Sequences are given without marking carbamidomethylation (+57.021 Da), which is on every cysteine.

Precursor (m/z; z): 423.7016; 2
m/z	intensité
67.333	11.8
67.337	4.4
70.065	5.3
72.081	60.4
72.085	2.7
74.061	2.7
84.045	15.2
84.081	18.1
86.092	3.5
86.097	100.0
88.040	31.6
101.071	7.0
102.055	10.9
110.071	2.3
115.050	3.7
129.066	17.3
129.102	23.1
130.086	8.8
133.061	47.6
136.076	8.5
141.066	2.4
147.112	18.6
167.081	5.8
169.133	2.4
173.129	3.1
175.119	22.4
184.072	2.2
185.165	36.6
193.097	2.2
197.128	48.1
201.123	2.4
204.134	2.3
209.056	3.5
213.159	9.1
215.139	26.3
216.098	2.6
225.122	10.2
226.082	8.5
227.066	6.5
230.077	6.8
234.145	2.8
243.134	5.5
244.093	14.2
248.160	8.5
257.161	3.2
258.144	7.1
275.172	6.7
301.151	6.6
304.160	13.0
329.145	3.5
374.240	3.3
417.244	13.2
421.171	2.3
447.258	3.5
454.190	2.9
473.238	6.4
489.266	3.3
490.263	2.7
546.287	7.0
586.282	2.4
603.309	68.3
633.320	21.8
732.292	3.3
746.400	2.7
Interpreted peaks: 175.119 y(1) +R; 304.160 y(2) +E; 417.244 y(3) +L; 546.287 y(4) +E; 603.309 y(5) +G; 244.093 b(2) +DQ; 586.282 y(5)-NH3; 226.082 b(2)-H2O; 227.066 b(2)-NH3; 88.040 a(1); 216.098 a(2); 84.045 imm E-H2O; 86.097 imm L/I; 101.071 imm Q; 102.055 imm E
Rank 1: DQGELER
P(correct): 99%
Alternatives: n/a
Elemental formula: C33H55N11O15
Calculated monoisotopic mass: 845.3879 Da
Cleavages seen: 5 of 6
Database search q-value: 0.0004
Source protein: Myosin-9 (MYH9, P35579)
Taxon: Homo sapiens
Observed mass: 845.389 Da

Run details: This sample is of Homo sapiens origin. Sample details: strain: M9-ENL1; material: cell lysate; extract: neutravidin pull-down with biotinylated micheliolide probe. For digestion, trypsin was used. Spectra were acquired by HCD fragmentation; the instrument was Q Exactive Plus.